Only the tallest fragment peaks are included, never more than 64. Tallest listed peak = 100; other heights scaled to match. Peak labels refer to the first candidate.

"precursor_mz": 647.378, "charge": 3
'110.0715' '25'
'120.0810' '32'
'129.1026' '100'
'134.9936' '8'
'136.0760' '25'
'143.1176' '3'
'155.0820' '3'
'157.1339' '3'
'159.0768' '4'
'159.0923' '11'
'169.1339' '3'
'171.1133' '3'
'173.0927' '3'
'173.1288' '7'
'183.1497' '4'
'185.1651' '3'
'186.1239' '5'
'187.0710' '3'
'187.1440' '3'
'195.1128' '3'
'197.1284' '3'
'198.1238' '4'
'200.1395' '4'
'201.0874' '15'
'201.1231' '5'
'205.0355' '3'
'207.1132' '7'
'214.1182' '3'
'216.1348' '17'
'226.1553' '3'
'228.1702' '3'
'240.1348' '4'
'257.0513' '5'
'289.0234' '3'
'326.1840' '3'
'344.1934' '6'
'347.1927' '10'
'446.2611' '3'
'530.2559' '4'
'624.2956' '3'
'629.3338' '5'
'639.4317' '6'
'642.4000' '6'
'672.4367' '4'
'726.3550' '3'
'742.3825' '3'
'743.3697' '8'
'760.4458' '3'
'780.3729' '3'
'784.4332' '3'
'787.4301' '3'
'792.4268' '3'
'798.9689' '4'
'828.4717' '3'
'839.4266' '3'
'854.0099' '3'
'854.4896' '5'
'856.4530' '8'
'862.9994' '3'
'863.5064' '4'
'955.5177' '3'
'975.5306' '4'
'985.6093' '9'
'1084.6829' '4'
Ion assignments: 347.1927 y3 | 446.2611 y4 | 672.4367 y6 | 985.6093 y9 | 1084.6829 y10 | 798.9689 y15^2+ | 862.9994 y16^2+ | 216.1348 b2 | 344.1934 b3 | 530.2559 b5 | 629.3338 b6 | 743.3697 b7 | 856.4530 b8 | 955.5177 b9 | 201.0874 y2-H2O | 854.4896 y16-NH3^2+ | 198.1238 b2-H2O | 326.1840 b3-H2O | 839.4266 b8-NH3 | 863.5064 y16^2+ isotope
Assignment: SKQADVNLVNAKLLVKEA (prob. 99%)
Molecular formula: C85H150N24O27
Calculated monoisotopic mass: 1939.1102 Da
Source protein: D-3-phosphoglycerate dehydrogenase (PHGDH, O43175)
Residues: 383-400
Observed mass: 1939.112 Da

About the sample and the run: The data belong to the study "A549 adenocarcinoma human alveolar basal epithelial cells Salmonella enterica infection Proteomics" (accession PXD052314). Species in the dataset: Escherichia coli and Homo sapiens. The peptides were measured without protease digestion. Tandem mass spectra were obtained on Orbitrap Exploris 480 by means of HCD fragmentation.